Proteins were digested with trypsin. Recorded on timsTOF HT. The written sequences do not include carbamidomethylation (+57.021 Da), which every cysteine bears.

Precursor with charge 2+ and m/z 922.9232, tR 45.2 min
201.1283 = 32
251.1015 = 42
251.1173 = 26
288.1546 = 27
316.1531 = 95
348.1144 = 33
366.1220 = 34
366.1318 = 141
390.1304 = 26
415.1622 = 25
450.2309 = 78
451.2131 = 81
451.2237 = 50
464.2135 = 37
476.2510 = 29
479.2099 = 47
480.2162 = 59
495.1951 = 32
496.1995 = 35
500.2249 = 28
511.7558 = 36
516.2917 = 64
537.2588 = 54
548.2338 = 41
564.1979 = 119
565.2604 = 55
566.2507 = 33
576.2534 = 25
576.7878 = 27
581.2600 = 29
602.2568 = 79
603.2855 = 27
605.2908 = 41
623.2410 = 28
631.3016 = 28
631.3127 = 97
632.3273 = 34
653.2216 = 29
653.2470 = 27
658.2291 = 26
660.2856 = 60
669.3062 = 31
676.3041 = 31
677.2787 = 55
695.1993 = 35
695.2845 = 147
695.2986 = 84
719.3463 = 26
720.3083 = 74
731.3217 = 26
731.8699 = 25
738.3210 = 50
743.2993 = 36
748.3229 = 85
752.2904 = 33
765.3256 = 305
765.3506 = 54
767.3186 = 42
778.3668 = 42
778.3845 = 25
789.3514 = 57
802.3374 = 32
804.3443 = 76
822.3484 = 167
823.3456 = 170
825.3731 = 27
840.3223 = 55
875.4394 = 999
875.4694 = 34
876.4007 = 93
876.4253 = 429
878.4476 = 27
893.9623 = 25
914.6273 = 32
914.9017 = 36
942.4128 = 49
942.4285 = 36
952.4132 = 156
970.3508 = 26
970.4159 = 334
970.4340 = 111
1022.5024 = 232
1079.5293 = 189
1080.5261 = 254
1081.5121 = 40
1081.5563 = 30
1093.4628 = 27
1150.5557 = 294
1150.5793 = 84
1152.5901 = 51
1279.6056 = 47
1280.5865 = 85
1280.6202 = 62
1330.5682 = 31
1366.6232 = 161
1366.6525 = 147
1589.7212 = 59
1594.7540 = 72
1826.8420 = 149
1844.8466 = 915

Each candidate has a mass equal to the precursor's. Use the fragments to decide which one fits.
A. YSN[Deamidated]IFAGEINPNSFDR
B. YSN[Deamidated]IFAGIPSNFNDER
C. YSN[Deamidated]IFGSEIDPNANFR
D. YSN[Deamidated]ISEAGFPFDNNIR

D - YSN[Deamidated]ISEAGFPFDNNIR. Per candidate, the matched b and y ions number 5 for A, 5 for B, 5 for C and 18 for D.

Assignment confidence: near certain
Fragment annotation: y4 (516.29) | y5 +D (631.31) | y6 +F (778.38) | y7 +P (875.44) | y8 +F (1022.50) | y8^2 (511.76) | y9 +G (1079.53) | y10 +A (1150.56) | y11 +E (1279.61) | y12 +S (1366.65) | y14 +N[Deamidated]I (1594.75) | b2 +YS (251.10) | b3 +N[Deamidated] (366.13) | b4 +I (479.21) | b5 +S (566.25) | b6 +E (695.28) | b8 +AG (823.35) | b9 +F (970.42) | y11-H2O^2 (631.30) | y14-NH3^2 (789.35) | b3-H2O (348.11) | b5-H2O (548.23) | b6-H2O (677.28) | b7-H2O (748.32) | b9-H2O (952.41) | prec (1844.85) | internal SN[Deamidated]I (316.15) | y9+i (1080.53)